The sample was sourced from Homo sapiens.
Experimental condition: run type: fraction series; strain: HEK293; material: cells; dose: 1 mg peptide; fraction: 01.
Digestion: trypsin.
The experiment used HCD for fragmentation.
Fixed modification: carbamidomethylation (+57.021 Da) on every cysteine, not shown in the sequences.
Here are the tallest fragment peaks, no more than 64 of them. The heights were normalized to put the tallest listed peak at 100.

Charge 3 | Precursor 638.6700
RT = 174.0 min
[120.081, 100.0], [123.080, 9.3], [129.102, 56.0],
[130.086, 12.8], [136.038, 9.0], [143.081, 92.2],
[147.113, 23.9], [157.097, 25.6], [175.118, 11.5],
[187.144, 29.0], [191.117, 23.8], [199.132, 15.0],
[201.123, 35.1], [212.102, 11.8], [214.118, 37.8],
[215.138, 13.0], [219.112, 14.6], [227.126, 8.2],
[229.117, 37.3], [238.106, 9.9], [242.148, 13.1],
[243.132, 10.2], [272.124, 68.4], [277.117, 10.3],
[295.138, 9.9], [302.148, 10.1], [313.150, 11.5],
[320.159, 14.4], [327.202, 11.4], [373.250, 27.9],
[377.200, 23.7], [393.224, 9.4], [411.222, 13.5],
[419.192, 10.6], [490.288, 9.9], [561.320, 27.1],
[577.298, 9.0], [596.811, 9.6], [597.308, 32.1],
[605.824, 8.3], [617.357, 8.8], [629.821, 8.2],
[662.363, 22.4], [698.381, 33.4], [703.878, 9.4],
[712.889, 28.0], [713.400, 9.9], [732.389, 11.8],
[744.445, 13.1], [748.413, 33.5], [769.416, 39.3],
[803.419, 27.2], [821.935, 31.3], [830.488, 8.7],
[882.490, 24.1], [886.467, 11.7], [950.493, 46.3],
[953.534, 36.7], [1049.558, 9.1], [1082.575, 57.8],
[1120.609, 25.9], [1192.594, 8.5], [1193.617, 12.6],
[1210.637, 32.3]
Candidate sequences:
  (carb)-VEFATLQEALAHALTEK	high
Modified residues: carbamylation on the N-terminus
Calculated mass: 1912.9894 Da
Explained intensity: 67%
Backbone bonds with an ion: 15 of 16
Protein: Nuclear mitotic apparatus protein 1 (NUMA1, Q14980)
Residues: 1043-1059
Precursor neutral mass: 1912.988 Da
Peak identities: 147.11 = y1 | 377.20 = y3 | 490.29 = y4 | 561.32 = y5 | 698.38 = y6 | 769.42 = y7 | 882.49 = y8 | 953.53 = y9 | 1082.58 = y10 | 1210.64 = y11 | 605.82 = y11 2+ | 662.36 = y12 2+ | 712.89 = y13 2+ | 748.41 = y14 2+ | 821.94 = y15 2+ | 886.47 = y16 2+ | 143.08 = b1 | 272.12 = b2 | 419.19 = b3 | 129.10 = y1-H2O | 130.09 = y1-NH3 | 1193.62 = y11-NH3 | 596.81 = y11-H2O 2+ | 597.31 = y11-NH3 2+ | 703.88 = y13-H2O 2+ | 187.14 = TL-CO internal | 191.12 = FA-CO internal | 215.14 = TL internal | 219.11 = FA internal | 242.15 = LQ internal | 277.12 = EF internal | 302.15 = FAT-H2O internal | 320.16 = FAT internal | 393.22 = ALAH internal | 120.08 = F immonium